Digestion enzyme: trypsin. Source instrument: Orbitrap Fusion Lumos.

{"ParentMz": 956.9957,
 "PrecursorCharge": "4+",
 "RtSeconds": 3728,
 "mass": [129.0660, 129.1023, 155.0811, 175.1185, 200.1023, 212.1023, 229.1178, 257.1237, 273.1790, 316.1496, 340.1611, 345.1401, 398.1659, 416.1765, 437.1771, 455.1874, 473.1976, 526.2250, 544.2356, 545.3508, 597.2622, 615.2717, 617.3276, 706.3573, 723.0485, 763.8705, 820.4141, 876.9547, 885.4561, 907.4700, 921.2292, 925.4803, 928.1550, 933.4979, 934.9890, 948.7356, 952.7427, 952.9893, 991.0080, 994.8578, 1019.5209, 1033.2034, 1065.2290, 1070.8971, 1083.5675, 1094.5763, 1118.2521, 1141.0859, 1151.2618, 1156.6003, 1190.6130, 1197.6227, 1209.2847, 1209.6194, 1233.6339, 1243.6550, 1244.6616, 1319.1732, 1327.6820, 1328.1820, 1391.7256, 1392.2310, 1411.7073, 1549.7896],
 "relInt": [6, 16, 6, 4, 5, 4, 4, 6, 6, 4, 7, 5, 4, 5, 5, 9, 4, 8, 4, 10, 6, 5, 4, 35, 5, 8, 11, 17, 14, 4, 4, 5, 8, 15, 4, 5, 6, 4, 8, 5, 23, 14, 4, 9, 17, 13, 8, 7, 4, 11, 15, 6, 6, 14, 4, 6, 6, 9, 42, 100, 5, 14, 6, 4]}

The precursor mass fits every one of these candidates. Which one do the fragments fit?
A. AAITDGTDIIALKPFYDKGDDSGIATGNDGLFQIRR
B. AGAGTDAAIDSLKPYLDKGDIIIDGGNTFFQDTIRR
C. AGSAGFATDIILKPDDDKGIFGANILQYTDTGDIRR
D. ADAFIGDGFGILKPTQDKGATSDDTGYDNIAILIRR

Choice B (AGAGTDAAIDSLKPYLDKGDIIIDGGNTFFQDTIRR).

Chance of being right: 99%
Interpreted peaks: 129.0660: b2, 175.1185: y1, 200.1023: b3, 229.1178: ID internal, 257.1237: b4, 273.1790: y4 2+, 316.1496: IDS internal, 340.1611: b5-H2O, 345.1401: QDT internal, 416.1765: DKGD internal, 455.1874: b6-H2O, 473.1976: b6, 526.2250: b7-H2O, 544.2356: b7, 545.3508: y4, 597.2622: b8-H2O, 615.2717: b8, 617.3276: PYLDK internal, 706.3573: y12 2+, 763.8705: y13 2+, 820.4141: y14 2+, 876.9547: y15 2+, 885.4561: y23 3+, 928.1550: y24 3+, 933.4979: y16 2+, 952.7427: precursor-NH3 4+, 952.9893: precursor-NH3 4+ iso1, 991.0080: y17 2+, 994.8578: y26 3+, 1019.5209: y18 2+, 1033.2034: y27 3+, 1070.8971: y28 3+, 1083.5675: y19 2+, 1094.5763: y29 3+, 1118.2521: y30 3+, 1141.0859: y20 2+, 1156.6003: y31 3+, 1197.6227: y21 2+, 1209.2847: y33 3+, 1209.6194: y33 3+ iso1, 1319.1732: y23-NH3 2+, 1327.6820: y23 2+, 1328.1820: y23 2+ iso1, 1391.7256: y24 2+, 1392.2310: y24 2+ iso1, 1411.7073: y12